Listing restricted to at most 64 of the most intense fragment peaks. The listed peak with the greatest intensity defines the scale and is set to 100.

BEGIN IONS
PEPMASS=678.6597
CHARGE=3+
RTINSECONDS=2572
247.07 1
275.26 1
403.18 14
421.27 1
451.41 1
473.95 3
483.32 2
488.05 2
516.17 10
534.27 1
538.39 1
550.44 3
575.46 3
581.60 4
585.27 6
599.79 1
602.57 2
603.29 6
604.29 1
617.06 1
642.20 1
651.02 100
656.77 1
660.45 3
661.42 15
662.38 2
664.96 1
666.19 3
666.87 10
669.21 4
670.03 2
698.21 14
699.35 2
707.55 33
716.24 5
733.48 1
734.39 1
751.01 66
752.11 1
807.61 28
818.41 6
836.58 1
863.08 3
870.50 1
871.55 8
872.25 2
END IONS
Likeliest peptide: EYQLSIPQEKPDSEENK
Match confidence: secure, 99%
Other candidates: none
Mods: none | Mass error: -0.8 ppm | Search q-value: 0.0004 | Source protein: Ig-like domain-containing protein (A0A8W8MCK3) | Residues whose order the peaks leave open: E1-Y2, P7-E9, P11-K17
Peak identities: 818.41: y7; 473.95: y8²⁺; 651.02: y11²⁺; 707.55: y12²⁺; 751.01: y13²⁺; 807.61: y14²⁺; 871.55: y15²⁺; 698.21: y12-H2O²⁺; 403.18: b3-H2O; 516.17: b4-H2O; 603.29: b5-H2O; 604.29: b5-H2O M+1

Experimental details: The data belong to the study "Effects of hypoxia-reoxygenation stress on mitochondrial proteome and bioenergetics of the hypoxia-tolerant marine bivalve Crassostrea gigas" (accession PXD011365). The sample was sourced from Magallana gigas. Experimental condition: material: gill mitochondria. The enzyme used for digestion was trypsin. Fragmentation type: CID. Fragment tolerance: 0.5 m/z.